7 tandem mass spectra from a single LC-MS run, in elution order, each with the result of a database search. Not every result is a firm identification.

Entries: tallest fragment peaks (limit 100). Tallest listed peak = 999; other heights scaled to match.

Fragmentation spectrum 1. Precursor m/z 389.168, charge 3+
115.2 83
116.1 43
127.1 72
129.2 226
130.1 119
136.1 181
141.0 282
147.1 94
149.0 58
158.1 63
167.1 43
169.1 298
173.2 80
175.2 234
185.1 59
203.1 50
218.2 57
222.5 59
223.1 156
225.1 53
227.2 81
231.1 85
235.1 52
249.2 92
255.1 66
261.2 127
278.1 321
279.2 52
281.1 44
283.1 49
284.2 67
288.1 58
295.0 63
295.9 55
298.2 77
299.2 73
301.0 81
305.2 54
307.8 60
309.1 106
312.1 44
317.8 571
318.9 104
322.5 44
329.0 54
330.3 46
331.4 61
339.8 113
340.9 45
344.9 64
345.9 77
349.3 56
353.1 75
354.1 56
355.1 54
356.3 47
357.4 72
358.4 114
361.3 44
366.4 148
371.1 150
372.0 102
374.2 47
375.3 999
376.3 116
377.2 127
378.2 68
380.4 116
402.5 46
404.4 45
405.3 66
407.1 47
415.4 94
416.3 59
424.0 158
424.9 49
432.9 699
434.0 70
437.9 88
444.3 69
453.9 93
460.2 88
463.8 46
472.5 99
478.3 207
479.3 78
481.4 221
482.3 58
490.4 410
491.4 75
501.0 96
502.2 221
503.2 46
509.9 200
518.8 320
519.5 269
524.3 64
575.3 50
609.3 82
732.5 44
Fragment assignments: 175.2 -> y1, 278.1 -> y2, 377.2 -> y3, 478.3 -> y4, 317.8 -> y5++, 375.3 -> y6++, 432.9 -> y7++, 490.4 -> y8++, 518.8 -> y9++, 169.1 -> b2-H2O, 479.3 -> y4 isotope
Sequence: EGDDDRTVCR (firm)
Chemical formula: C43H72N16O20S; Intensity explained: 36%; Bond coverage: 9 of 9; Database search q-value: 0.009; Organism: Homo sapiens

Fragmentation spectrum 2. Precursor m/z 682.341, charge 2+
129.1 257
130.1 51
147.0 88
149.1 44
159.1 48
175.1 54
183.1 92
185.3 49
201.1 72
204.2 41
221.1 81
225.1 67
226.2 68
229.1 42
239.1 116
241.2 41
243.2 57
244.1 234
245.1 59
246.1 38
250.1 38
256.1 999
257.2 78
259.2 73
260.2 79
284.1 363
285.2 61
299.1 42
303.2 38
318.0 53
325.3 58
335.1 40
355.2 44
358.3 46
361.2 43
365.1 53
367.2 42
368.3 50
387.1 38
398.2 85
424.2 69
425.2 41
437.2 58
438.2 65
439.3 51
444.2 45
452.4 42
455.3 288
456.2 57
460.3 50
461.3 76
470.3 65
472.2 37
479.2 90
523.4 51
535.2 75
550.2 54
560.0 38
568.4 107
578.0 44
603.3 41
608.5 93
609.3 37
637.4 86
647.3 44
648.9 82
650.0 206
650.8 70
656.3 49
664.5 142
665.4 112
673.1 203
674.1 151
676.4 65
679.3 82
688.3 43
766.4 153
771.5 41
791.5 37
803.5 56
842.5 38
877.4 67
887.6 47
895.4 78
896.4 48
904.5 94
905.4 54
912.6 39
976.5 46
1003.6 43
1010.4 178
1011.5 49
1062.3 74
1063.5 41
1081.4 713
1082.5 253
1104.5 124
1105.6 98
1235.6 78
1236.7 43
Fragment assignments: 147.0 -> y1, 244.1 -> y2, 461.3 -> y4, 688.3 -> y6, 803.5 -> y7, 904.5 -> y8, 1104.5 -> y10, 1235.6 -> y11, 260.2 -> b2, 361.2 -> b3, 460.3 -> b4, 676.4 -> b6, 129.1 -> y1-H2O, 226.2 -> y2-H2O, 243.2 -> b2-NH3, 673.1 -> precursor-H2O++, 905.4 -> y8 isotope, 1105.6 -> y10 isotope, 1236.7 -> y11 isotope
Sequence: KMTVTDQVNCPK (good)
Chemical formula: C56H98N16O19S2; Intensity explained: 19%; Bond coverage: 9 of 11; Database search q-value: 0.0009; Organism: Homo sapiens

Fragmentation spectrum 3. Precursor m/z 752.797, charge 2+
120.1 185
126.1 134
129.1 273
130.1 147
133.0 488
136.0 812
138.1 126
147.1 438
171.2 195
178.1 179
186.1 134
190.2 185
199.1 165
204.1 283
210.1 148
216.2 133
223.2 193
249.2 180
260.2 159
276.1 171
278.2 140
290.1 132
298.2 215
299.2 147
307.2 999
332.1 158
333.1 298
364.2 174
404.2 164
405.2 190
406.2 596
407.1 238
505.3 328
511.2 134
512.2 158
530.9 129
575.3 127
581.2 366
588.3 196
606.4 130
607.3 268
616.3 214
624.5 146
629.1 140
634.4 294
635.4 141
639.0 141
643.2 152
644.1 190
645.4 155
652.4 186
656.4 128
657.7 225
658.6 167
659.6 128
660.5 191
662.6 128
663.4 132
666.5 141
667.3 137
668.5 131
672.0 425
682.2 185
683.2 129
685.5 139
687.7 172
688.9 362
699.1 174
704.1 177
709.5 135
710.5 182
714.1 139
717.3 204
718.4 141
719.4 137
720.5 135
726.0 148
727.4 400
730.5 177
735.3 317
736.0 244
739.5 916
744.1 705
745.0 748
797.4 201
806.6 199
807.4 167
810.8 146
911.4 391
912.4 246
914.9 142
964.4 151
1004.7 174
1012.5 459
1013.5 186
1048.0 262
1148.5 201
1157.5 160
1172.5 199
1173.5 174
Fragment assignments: 147.1 -> y1, 307.2 -> y2, 406.2 -> y3, 505.3 -> y4, 634.4 -> y5, 797.4 -> y6, 911.4 -> y7, 1012.5 -> y8, 1172.5 -> y9, 333.1 -> b3, 129.1 -> y1-H2O, 290.1 -> y2-NH3, 616.3 -> y5-H2O, 744.1 -> precursor-H2O++, 136.0 -> Y immonium, 635.4 -> y5 isotope, 912.4 -> y7 isotope, 1013.5 -> y8 isotope, 1173.5 -> y9 isotope
Sequence: GDC(cam)C(cam)TNYQ(deam)VVC(cam)K (firm)
Chemical formula: C59H93N17O23S3; Intensity explained: 31%; Bond coverage: 9 of 11; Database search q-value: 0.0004; Organism: Homo sapiens

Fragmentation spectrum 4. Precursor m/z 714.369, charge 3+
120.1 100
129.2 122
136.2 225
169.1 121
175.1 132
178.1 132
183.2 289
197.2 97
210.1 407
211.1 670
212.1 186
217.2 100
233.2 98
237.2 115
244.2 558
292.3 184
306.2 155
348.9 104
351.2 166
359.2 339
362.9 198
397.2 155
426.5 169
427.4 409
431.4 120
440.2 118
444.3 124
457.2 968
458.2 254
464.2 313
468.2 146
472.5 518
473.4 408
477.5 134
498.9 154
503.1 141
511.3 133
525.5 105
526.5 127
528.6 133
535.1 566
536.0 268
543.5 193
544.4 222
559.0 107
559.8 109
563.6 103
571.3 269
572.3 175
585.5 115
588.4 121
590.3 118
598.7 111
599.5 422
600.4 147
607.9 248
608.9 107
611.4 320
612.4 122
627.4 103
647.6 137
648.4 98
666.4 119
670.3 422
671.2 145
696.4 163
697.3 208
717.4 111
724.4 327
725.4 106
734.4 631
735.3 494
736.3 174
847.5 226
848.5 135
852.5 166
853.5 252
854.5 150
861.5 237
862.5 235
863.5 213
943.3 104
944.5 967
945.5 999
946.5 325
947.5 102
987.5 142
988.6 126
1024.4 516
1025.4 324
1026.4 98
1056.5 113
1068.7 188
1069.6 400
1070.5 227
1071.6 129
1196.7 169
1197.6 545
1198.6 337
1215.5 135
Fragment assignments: 175.1 -> y1, 457.2 -> y4, 571.3 -> y5, 734.4 -> y6, 847.5 -> y7, 944.5 -> y8, 351.2 -> b3, 464.2 -> b4, 611.4 -> b5, 306.2 -> b5++, 724.4 -> b6, 362.9 -> b6++, 853.5 -> b7, 427.4 -> b7++, 1069.6 -> b9, 535.1 -> b9++, 1197.6 -> b10, 599.5 -> b10++, 440.2 -> y4-NH3, 526.5 -> b9-H2O++, 129.2 -> a1, 120.1 -> F immonium, 136.2 -> Y immonium, 458.2 -> y4 isotope, 612.4 -> b5 isotope, 725.4 -> b6 isotope, 848.5 -> y7 isotope, 854.5 -> b7 isotope, 1070.5 -> b9 isotope, 1198.6 -> b10 isotope
Sequence: RGHLFLQ(deam)TDQPIYNPGQR (fair) or RGHLFLQTDQ(deam)PIYNPGQR (speculative)
Too few site-determining ions to place the modification firmly.

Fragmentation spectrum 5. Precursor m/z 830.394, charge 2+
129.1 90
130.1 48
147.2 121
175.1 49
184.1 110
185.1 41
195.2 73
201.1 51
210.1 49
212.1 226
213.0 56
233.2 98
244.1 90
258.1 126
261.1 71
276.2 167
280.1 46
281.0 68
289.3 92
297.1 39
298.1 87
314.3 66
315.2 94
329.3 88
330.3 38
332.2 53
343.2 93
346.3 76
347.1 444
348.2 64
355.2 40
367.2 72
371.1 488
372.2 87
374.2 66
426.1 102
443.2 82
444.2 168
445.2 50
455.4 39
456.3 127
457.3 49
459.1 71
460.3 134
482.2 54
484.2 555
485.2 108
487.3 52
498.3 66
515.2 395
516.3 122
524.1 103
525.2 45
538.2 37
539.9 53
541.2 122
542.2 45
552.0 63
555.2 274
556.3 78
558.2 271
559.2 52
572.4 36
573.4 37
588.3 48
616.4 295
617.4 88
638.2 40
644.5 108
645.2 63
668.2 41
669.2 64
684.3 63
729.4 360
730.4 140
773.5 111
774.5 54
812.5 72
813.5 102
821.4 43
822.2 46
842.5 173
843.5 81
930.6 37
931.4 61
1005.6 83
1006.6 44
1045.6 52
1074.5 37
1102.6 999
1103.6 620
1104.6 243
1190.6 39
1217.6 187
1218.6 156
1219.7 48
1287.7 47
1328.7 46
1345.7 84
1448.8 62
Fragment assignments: 175.1 -> y1, 289.3 -> y2, 515.2 -> y4, 616.4 -> y5, 729.4 -> y6, 842.5 -> y7, 1005.6 -> y8, 1102.6 -> y9, 552.0 -> y9++, 1217.6 -> y10, 1345.7 -> y11, 1448.8 -> y12, 773.5 -> y13++, 212.1 -> b2, 315.2 -> b3, 443.2 -> b4, 558.2 -> b5, 931.4 -> b8, 498.3 -> y4-NH3, 1328.7 -> y11-NH3, 195.2 -> b2-NH3, 297.1 -> b3-H2O, 298.1 -> b3-NH3, 426.1 -> b4-NH3, 541.2 -> b5-NH3, 638.2 -> b6-NH3, 184.1 -> a2, 821.4 -> precursor-H2O++, 516.3 -> y4 isotope, 542.2 -> b5-NH3 isotope, 559.2 -> b5 isotope, 617.4 -> y5 isotope, 730.4 -> y6 isotope, 843.5 -> y7 isotope, 1006.6 -> y8 isotope, 1103.6 -> y9 isotope, 1218.6 -> y10 isotope
Sequence: NPCQDPYILTPENR (firm)
Chemical formula: C71H110N20O24S; Intensity explained: 49%; Bond coverage: 12 of 13; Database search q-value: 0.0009; Organism: Homo sapiens

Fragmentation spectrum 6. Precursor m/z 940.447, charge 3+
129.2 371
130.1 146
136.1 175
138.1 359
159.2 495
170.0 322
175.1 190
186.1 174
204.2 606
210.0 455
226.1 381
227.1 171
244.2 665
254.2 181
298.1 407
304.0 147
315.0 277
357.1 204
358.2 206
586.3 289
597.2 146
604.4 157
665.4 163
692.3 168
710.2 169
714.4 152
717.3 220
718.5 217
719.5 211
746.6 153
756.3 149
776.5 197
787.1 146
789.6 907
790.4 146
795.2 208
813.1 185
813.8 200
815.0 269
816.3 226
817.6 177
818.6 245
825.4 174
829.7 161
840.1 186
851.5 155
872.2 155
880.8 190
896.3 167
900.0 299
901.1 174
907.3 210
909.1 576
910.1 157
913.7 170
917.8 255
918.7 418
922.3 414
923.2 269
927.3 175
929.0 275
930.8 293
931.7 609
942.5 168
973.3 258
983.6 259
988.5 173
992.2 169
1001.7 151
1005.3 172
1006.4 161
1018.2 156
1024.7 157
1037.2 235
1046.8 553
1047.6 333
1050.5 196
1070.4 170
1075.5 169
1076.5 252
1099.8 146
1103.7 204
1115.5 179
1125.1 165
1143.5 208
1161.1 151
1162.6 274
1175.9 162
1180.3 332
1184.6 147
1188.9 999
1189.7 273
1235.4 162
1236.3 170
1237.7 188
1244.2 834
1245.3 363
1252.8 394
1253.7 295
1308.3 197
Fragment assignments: 138.1 -> y2++, 756.3 -> y12++, 973.3 -> y16++, 1046.8 -> y17++, 1188.9 -> y20++, 1252.8 -> y21++, 1070.4 -> b18++, 129.2 -> y1-H2O, 358.2 -> y3-H2O, 298.1 -> b2-NH3, 597.2 -> b5-NH3, 159.2 -> W immonium
Sequence: WQQGNIFSC(cam)SVMHEALHNRFTQK picked at isotope +1 (fair) or WQQGNIFSC(cam)SVMHEALHNRFTQ(deam)K (speculative)
Deamidation and a 13C precursor both add about 1 Da.

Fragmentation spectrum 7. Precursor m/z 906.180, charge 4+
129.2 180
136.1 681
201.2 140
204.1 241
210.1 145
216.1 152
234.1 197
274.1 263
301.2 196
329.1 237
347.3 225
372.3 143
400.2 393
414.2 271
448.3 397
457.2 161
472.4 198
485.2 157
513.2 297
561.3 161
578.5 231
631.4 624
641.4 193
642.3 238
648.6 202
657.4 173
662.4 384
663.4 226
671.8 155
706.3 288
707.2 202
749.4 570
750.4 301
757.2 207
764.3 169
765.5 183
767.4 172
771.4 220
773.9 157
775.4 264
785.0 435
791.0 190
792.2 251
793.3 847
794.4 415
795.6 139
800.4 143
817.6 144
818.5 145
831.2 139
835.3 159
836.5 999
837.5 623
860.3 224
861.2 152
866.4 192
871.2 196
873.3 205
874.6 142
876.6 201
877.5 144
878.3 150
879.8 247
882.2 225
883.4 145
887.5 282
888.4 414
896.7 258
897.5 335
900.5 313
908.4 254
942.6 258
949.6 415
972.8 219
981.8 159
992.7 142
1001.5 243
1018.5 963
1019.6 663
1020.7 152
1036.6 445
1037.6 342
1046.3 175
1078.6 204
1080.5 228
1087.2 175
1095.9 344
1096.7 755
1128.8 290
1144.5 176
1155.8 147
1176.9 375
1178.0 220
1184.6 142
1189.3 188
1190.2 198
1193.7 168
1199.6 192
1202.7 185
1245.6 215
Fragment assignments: 234.1 -> y2, 347.3 -> y3, 448.3 -> y4, 561.3 -> y5, 662.4 -> y6, 749.4 -> y7, 836.5 -> y8, 949.6 -> y9, 1036.6 -> y10, 1199.6 -> y11, 1095.9 -> y20++, 1189.3 -> y22++, 793.3 -> y22+++, 329.1 -> b3, 400.2 -> b4, 513.2 -> b5, 641.4 -> b6, 900.5 -> b9, 818.5 -> y8-H2O, 136.1 -> Y immonium, 750.4 -> y7 isotope, 837.5 -> y8 isotope, 1037.6 -> y10 isotope
Sequence: VDNALQSGN(deam)SQESVTEQDSKDSTYSLSSTLTLSK picked at isotope +1 (tentative) or VDNALQSGNSQESVTEQ(deam)DSKDSTYSLSSTLTLSK picked at isotope +1 (speculative)

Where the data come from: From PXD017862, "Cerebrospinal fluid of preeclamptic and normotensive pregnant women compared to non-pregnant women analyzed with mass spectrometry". The sample comes from Homo sapiens. The study asks whether pregnancy-related proteins in cerebrospinal fluid are associated with preeclampsia. CSF collected at spinal anesthesia from preeclamptic women, normotensive pregnant women and non-pregnant women was compared by label-free proteomics. Conditions of this sample: material: cerebrospinal fluid. Protease: trypsin. Instrument used: Orbitrap Fusion Lumos. Fragmentation used: HCD. Expect fragment mass errors of up to 0.5 m/z.